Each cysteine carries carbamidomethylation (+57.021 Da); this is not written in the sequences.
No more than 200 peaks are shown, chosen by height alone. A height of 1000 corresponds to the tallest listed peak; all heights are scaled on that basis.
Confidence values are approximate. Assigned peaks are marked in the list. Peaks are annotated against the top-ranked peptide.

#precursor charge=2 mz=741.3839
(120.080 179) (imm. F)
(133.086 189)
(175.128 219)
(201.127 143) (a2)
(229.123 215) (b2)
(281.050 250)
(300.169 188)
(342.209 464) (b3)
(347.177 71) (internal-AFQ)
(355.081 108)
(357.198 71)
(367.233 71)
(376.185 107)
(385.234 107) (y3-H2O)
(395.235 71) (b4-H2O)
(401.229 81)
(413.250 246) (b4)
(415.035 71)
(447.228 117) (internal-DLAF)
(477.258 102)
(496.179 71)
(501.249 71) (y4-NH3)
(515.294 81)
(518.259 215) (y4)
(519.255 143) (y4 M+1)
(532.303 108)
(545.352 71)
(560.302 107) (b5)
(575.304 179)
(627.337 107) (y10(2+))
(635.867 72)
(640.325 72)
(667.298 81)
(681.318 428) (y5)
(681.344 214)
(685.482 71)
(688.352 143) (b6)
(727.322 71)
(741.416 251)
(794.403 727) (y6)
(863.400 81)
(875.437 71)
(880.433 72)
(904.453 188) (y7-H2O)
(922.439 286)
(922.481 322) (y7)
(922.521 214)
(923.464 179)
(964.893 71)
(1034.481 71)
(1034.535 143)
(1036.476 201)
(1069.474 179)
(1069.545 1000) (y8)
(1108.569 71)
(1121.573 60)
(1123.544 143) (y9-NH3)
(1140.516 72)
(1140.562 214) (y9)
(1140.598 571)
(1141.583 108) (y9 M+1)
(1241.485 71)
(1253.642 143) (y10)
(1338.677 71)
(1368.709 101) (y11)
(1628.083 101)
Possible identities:
#1 LDLAFQLYDIDR: almost certain, 99%
Monoisotopic mass: 1480.7562 Da; Error: -2.0 ppm; Matched intensity: 52%; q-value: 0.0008; Order not shown by the fragments: D9-R12

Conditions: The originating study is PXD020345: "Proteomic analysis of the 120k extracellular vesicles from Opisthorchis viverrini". Species sampled: Opisthorchis viverrini. Experimental condition: material: 120k extracellular vesicles from adult worm excretory/secretory products; medium: RPMI 1640 with 1% glucose; extract: intravesicular cargo proteins (sonication release); fraction: gel slice 5. The protease here was trypsin. Analysis was carried out on TripleTOF 6600.